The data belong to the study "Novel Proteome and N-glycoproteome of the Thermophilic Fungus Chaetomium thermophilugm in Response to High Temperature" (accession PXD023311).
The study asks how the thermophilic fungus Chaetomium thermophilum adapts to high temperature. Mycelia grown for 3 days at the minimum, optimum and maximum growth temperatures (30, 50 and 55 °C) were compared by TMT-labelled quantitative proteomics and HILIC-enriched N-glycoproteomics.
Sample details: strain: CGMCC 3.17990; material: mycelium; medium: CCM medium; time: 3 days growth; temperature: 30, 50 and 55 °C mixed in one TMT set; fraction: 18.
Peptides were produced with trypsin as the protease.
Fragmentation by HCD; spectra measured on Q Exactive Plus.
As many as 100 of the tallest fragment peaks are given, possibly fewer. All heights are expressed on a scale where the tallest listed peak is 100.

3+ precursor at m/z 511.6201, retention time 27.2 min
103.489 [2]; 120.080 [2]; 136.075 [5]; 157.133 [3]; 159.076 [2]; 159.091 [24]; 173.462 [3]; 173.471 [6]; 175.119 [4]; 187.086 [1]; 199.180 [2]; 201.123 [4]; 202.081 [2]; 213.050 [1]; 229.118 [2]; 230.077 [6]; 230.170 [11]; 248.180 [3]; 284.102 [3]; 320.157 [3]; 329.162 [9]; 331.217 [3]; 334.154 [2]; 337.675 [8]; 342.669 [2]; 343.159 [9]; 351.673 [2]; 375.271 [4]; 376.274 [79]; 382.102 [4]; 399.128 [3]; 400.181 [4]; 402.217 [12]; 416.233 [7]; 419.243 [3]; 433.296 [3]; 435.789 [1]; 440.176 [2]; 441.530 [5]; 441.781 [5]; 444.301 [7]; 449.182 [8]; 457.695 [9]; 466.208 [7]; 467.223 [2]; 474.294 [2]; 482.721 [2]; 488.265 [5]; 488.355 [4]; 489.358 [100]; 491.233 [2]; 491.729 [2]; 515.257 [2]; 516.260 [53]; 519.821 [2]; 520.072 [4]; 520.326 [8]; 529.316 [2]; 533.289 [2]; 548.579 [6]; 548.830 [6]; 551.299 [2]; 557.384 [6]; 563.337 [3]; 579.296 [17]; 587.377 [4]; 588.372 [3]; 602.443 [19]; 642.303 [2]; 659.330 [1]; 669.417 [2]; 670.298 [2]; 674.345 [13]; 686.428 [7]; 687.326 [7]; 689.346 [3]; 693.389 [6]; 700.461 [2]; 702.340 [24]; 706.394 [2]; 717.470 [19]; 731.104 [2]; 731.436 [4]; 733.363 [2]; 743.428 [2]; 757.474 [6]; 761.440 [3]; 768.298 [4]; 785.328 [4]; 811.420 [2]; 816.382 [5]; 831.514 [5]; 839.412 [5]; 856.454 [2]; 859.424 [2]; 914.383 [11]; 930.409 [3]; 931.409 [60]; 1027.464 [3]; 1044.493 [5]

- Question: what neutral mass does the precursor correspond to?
  The calculation (m/z − 1.00728) × 3 returns 1531.838 Da.

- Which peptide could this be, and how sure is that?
  [+229.1629]-GDNWNDLLK[+229.1629] (prob. 99%)

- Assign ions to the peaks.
  y1 at 376.274, y2 at 489.358, y3 at 602.443, y4 at 717.470, y5 at 831.514, b2 at 402.217, b3 at 516.260, b4 at 702.340, b5 at 816.382, b6 at 931.409, b7 at 1044.493, b6-NH3 at 914.383, b7-NH3 at 1027.464, a3 at 488.265, a4 at 674.345, int. DL-CO at 201.123, int. DN-CO at 202.081, int. DL at 229.118, int. DN at 230.077, int. NDL at 343.159, imm W at 159.091, whole tag at 230.170
Probable co-eluting peptide: [+229.1629]-MLLLGAGESGK[+229.1629] (3+), giving y2 at 433.296, b2 at 474.294, y3 at 520.326, b3 at 587.377, b4 at 700.461, y5 at 706.394